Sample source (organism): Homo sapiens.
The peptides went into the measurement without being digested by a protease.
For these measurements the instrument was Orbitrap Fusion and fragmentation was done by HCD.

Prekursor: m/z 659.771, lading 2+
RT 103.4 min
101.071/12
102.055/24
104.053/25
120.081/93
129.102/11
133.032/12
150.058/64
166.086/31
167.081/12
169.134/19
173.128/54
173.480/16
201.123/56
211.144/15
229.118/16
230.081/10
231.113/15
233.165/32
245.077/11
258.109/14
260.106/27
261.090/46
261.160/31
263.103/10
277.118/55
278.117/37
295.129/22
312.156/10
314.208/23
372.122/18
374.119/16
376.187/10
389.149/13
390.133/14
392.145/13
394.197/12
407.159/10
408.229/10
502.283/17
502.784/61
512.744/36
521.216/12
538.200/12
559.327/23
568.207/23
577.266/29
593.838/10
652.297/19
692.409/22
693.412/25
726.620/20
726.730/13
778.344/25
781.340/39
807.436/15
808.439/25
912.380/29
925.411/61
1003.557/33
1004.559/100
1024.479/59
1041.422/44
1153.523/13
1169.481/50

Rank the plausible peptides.
FLFDEEMEQM, 99%

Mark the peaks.
101.071 is imm(Q); 102.055 is imm(E); 104.053 is imm(M); 120.081 is imm(F); 150.058 is y_1; 233.165 is a_2; 260.106 is y_2-H2O; 261.090 is y_2-NH3; 261.160 is b_2; 278.117 is y_2; 374.119 is internal DEE; 376.187 is internal LFD; 389.149 is y_3-H2O; 390.133 is y_3-NH3; 392.145 is internal FDE; 407.159 is y_3; 408.229 is b_3; 538.200 is y_4; 652.297 is b_5; 781.340 is b_6; 912.380 is b_7; 1041.422 is b_8; 1169.481 is b_9
Another precursor seems to contribute: YM[+15.9949]QEPLFVEF (2+, m/z 659.81): 166.086 is y_1; 295.129 is y_2; 394.197 is y_3; 568.207 is b_4; 778.344 is b_6; 925.411 is b_7; 1024.479 is b_8; 1153.523 is b_9